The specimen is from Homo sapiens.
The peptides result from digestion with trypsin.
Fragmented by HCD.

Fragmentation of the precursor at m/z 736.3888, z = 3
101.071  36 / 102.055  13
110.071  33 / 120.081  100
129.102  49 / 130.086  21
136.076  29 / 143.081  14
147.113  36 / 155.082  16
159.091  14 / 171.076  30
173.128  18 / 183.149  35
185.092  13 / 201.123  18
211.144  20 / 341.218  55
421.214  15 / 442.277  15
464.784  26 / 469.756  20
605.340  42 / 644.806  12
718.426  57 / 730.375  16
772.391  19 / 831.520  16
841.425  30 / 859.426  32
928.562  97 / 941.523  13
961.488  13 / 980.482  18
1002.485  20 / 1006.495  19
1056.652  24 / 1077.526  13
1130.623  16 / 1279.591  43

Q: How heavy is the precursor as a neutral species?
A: First m/z − 1.00728, then × 3: 2206.145 Da.

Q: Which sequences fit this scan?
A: NVRTATESFASDPILYRPVA (very strong)

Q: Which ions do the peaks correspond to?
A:
102.055	imm E
120.081	imm F
136.076	imm Y
183.149	PI-CO internal
211.144	PI internal
421.214	b8-H2O++
442.277	y4
464.784	y8++
605.340	y5
718.426	y6
730.375	precursor-H2O+++
772.391	b7
859.426	b8
928.562	y8
961.488	b17++
1006.495	b9
1077.526	b10
1130.623	y10
1279.591	b12

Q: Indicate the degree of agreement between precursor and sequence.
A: The m/z should be 736.3867 in theory, so the error is +2.9 ppm.

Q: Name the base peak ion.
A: Identity of m/z 120.081: imm F - the immonium ion of phenylalanine.